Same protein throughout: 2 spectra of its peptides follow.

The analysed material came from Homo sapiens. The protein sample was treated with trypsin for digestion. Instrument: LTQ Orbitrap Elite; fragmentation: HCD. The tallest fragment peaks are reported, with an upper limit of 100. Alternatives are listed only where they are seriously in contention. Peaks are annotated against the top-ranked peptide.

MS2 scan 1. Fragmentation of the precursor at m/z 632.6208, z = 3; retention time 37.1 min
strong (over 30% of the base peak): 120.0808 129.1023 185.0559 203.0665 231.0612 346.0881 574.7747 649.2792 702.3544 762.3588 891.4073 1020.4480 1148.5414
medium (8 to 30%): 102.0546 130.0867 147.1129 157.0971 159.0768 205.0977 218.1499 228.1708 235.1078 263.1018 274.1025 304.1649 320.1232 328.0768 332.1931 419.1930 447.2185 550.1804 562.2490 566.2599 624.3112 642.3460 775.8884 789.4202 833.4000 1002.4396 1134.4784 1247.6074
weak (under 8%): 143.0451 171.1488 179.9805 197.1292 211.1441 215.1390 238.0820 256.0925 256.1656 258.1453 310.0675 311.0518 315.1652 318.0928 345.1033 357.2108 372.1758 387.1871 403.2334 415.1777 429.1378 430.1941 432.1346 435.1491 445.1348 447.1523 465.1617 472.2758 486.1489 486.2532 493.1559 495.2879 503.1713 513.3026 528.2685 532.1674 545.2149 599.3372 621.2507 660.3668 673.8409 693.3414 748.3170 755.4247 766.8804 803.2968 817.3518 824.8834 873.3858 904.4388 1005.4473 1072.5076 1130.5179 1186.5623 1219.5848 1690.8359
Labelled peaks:
- 147.1129: y1
- 218.1499: y2
- 332.1931: y3
- 447.2185: y4
- 562.2490: y5
- 649.2792: y6
- 762.3588: y7
- 891.4073: y8
- 1020.4480: y9
- 1148.5414: y10
- 574.7747: y10(2+)
- 1247.6074: y11
- 624.3112: y11(2+)
- 673.8409: y12(2+)
- 702.3544: y13(2+)
- 775.8884: y14(2+)
- 833.4000: y15(2+)
- 231.0612: b2
- 346.0881: b3
- 493.1559: b4
- 550.1804: b5
- 748.3170: b7
- 1005.4473: b9
- 129.1023: y1-H2O
- 130.0867: y1-NH3
- 315.1652: y3-NH3
- 430.1941: y4-NH3
- 545.2149: y5-NH3
- 873.3858: y8-H2O
- 1002.4396: y9-H2O
- 566.2599: y10-NH3(2+)
- 693.3414: y13-H2O(2+)
- 766.8804: y14-H2O(2+)
- 824.8834: y15-NH3(2+)
- 328.0768: b3-H2O
- 532.1674: b5-H2O
- 203.0665: a2
- 318.0928: a3
- 465.1617: a4
- 157.0971: internal-GV
- 205.0977: internal-FG
- 228.1708: internal-VK
- 235.1078: internal-DF-CO
- 256.1656: internal-GVV
- 258.1453: internal-KE
- 263.1018: internal-DF
- 304.1649: internal-FGV
- 320.1232: internal-DFG
- 345.1033: internal-DDN
- 357.2108: internal-VKE
- 372.1758: internal-EEI
- 387.1871: internal-KEE
- 403.2334: internal-FGVV
- 419.1930: internal-DFGV
- 432.1346: internal-SDDN
- 435.1491: internal-DDFG
- 486.2532: internal-VKEE
- 102.0546: immonium E
- 120.0808: immonium F
Best hit: DDDFGVVKEEISDDNAK - 99%

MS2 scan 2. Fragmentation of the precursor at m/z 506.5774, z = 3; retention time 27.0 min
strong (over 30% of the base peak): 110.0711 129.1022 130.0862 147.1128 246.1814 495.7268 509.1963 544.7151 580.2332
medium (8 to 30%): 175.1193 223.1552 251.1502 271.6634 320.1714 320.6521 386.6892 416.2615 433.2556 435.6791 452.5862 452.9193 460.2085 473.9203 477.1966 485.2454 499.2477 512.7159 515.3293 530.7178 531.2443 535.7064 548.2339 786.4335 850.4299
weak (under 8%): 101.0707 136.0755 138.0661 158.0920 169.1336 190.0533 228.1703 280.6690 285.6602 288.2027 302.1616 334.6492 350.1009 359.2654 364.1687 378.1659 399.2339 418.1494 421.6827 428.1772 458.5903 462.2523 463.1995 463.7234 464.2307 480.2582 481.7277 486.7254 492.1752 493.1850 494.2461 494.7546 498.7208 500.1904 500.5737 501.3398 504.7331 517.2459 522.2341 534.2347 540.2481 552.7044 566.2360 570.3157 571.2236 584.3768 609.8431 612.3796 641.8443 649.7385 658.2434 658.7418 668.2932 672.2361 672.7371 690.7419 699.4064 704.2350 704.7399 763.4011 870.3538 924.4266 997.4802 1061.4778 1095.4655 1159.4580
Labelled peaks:
- 147.1128: y1
- 246.1814: y2
- 359.2654: y3
- 501.3398: y5
- 763.4011: y7
- 850.4299: y8
- 494.2461: y9(2+)
- 251.1502: b2
- 418.1494: b3
- 668.2932: b5
- 334.6492: b5(2+)
- 378.1659: b6(2+)
- 870.3538: b7
- 435.6791: b7(2+)
- 509.1963: b8(2+)
- 544.7151: b9(2+)
- 1159.4580: b10
- 580.2332: b10(2+)
- 129.1022: y1-H2O
- 130.0862: y1-NH3
- 228.1703: y2-H2O
- 584.3768: y6-CH4SO
- 699.4064: y7-CH4SO
- 786.4335: y8-CH4SO
- 462.2523: y9-CH4SO(2+)
- 485.2454: y9-H2O(2+)
- 641.8443: y12-H3PO4(2+)
- 320.1714: b3-H3PO4
- 433.2556: b4-H3PO4
- 570.3157: b5-H3PO4
- 285.6602: b5-H3PO4(2+)
- 386.6892: b7-H3PO4(2+)
- 460.2085: b8-H3PO4(2+)
- 500.1904: b8-H2O(2+)
- 495.7268: b9-H3PO4(2+)
- 535.7064: b9-H2O(2+)
- 1061.4778: b10-H3PO4
- 1095.4655: b10-CH4SO
- 531.2443: b10-H3PO4(2+)
- 571.2236: b10-H2O(2+)
- 223.1552: a2
- 473.9203: p-H3PO4(3+)
- 500.5737: p-H2O(3+)
- 350.1009: internal-SDM(+15.99)
- 110.0711: immonium H
Best hit: HLS(+79.97)IHSDM(+15.99)AAIVK - 99%

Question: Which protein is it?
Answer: Segment polarity protein dishevelled homolog DVL-3 (DVL3, Q92997).

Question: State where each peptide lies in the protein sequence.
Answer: DDDFGVVKEEISDDNAK (50-66), HLSIHSDMAAIVK (405-417).

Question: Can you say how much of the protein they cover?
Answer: 30/716 residues (4%).